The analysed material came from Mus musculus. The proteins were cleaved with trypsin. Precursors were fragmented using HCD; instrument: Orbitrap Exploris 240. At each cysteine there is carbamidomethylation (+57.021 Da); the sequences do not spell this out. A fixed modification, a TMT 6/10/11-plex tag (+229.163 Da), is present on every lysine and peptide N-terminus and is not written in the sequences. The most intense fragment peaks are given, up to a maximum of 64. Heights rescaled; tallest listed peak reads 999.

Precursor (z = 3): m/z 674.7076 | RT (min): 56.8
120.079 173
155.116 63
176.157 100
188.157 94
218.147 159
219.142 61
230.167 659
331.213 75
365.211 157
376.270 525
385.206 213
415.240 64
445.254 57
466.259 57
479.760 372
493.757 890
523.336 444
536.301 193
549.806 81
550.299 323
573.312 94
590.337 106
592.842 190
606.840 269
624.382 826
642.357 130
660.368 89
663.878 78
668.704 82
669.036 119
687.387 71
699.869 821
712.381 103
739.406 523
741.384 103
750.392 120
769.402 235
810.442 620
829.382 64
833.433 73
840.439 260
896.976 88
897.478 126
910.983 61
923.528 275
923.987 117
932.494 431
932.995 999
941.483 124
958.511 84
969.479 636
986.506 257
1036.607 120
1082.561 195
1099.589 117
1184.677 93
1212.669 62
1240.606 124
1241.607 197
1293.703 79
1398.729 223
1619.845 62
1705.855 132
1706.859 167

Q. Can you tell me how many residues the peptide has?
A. Residues: 14.

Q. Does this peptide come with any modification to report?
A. No, nothing to report.

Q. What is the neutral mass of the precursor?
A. 2021.101 Da = 3 × (m/z − 1.00728).

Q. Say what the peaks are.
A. 120.079 (imm(F)), 230.167 (intact tag), 331.213 (b1), 365.211 (b4++), 376.270 (y1), 385.206 (b5-NH3++), 445.254 (b2), 493.757 (b7++), 523.336 (y2), 550.299 (b8++), 573.312 (b3), 606.840 (b9++), 624.382 (y3), 642.357 (b10++), 668.704 (precursor-H2O+++), 669.036 (precursor-NH3+++), 699.869 (b11++), 712.381 (b4-NH3), 739.406 (y4), 741.384 (b12-H2O++), 750.392 (b12++), 769.402 (b5-NH3), 810.442 (y5), 840.439 (b6-NH3), 923.528 (y6), 958.511 (a7), 969.479 (b7-NH3), 986.506 (b7), 1036.607 (y7), 1082.561 (b8-NH3), 1099.589 (b8), 1184.677 (a9), 1212.669 (b9), 1293.703 (y10), 1398.729 (b11)

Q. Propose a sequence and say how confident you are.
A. TNQRGAEILADTFK - very high, 99%

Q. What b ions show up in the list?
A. b1, b2, b3, b4, b7, b8, b9, b10, b11 and b12.